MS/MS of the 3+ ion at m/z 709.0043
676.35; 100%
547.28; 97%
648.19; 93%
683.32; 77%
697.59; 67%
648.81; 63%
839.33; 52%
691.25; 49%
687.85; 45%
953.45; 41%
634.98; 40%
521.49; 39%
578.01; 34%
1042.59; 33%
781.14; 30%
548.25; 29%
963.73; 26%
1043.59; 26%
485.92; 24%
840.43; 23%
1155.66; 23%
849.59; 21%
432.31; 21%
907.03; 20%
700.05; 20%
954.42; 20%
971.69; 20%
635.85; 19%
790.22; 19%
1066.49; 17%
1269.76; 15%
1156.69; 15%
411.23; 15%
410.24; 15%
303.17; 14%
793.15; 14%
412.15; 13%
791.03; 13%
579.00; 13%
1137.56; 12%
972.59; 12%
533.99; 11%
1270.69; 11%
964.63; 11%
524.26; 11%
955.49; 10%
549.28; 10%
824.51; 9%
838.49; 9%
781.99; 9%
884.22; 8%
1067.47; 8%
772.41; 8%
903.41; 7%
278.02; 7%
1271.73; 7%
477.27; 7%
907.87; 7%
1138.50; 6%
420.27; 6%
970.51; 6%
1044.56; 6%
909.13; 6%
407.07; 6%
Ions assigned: 303.17: y3, 410.24: b4-H2O, 411.23: b4-NH3, 420.27: y7^2, 432.31: y4, 477.27: y8^2, 521.49: b9-H2O^2, 533.99: y9^2, 547.28: y5, 548.25: y5 13C, 578.01: b10-H2O^2, 634.98: b11-H2O^2, 676.35: y6, 781.14: b13-H2O^2, 790.22: b13^2, 793.15: y13^2, 824.51: b7-NH3, 838.49: b14-H2O^2, 839.33: y7, 840.43: y7 13C, 849.59: y14^2, 907.03: y15^2, 953.45: y8, 954.42: y8 13C, 963.73: y16^2, 970.51: b8-H2O, 1066.49: y9, 1067.47: y9 13C, 1137.56: y10, 1138.50: y10 13C, 1155.66: b10-NH3, 1156.69: b10-NH3 13C
Assignment: QALDLYHFALNYEN(deam)EAGR, probability 0.99
Error: -0.1 ppm | Share of listed intensity explained: 52% | Backbone bonds with an ion: 12 of 17 | Taxon: Saccharomyces cerevisiae | Precursor neutral mass: 2123.991 Da | Residues whose order the peaks leave open: Q1-A2, Y6-F8, A16-R18

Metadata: In terms of species, the sample is from Saccharomyces cerevisiae. Sample conditions: material: Snf2-GFP affinity purification; extract: GFP nanobody pull-down, in-gel trypsin digest. Digestion enzyme: trypsin. The experiment used Orbitrap Fusion as its mass spectrometer. The fragment scans are low resolution (about ±0.5 m/z).